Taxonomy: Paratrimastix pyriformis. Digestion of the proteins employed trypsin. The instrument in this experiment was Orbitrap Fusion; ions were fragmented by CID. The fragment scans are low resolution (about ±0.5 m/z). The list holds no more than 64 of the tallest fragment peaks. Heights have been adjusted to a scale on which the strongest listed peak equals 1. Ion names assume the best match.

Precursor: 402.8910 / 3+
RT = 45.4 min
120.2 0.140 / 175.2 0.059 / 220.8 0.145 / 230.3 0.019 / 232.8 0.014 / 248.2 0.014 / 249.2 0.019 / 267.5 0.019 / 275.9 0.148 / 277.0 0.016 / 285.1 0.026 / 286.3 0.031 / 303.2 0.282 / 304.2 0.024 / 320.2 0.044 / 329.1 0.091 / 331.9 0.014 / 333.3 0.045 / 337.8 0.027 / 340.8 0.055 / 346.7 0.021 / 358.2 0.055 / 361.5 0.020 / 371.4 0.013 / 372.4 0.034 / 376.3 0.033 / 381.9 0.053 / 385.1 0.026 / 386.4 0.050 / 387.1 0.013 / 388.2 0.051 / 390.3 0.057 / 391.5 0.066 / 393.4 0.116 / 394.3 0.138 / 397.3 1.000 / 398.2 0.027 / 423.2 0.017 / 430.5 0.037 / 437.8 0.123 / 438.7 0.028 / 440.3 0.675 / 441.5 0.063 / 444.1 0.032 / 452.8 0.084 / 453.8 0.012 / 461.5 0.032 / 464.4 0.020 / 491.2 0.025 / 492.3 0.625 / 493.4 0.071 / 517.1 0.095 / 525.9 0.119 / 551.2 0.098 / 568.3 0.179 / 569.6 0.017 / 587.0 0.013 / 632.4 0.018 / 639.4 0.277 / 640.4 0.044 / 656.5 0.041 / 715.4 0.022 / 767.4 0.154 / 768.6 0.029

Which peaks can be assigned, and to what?
y1 (175.2) | y2 (303.2) | y3 (440.3) | y3^2+ (220.8) | y4 (568.3) | y5 (715.4) | y5^2+ (358.2) | b1 (393.4) | b2 (492.3) | b3 (639.4) | b4 (767.4) | b5^2+ (452.8) | b6^2+ (517.1) | precursor-H2O^3+ (397.3) | imm F (120.2) | y3 isotope (441.5) | b2 isotope (493.4) | b3 isotope (640.4) | b4 isotope (768.6)

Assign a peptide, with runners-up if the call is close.
#1 [TMT6plex]-YVFQHQR - 99%

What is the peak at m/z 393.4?
The ion b1 accounts for m/z 393.4: the first residue (Y), charge 1+.

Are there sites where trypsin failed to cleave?
No.